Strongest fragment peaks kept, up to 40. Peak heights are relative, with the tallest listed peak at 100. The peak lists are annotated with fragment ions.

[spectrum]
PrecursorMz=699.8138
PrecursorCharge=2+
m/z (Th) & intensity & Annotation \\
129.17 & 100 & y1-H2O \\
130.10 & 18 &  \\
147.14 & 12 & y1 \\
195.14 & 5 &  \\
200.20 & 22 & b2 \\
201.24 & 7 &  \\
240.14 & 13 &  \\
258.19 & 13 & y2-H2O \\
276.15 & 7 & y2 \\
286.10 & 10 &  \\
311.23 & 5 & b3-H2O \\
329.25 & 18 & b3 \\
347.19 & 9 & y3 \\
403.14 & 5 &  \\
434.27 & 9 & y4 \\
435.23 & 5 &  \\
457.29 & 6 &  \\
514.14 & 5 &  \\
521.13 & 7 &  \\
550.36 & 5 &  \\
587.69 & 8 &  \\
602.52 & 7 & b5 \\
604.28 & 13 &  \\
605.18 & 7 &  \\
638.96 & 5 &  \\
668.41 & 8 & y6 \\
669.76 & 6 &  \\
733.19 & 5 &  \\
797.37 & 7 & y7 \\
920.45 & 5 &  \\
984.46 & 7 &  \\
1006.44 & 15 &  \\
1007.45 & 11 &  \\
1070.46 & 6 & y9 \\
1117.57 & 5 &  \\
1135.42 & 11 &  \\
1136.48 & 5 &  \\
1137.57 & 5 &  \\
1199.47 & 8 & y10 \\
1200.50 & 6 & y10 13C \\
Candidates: {"AKESWEM[Oxidation]SSAEK": "99%"}
Molecular formula: C58H91N15O23S | Monoisotopic mass: 1397.6133 Da | Share of listed intensity explained: 55% | Bond coverage: 8 of 11 | From protein: Peptidyl-prolyl cis-trans isomerase FKBP4 (Fkbp4, P30416) | Position in protein: 255-266 | Organism: Mus musculus | Measured neutral mass: 1397.613 Da

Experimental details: Species: Mus musculus. Recorded for this sample: material: spinal cord lysate; extract: SDS-PAGE gel slice, in-gel trypsin digest. Instrument: Orbitrap Fusion Lumos. Fragment m/z values are accurate only to about 0.5.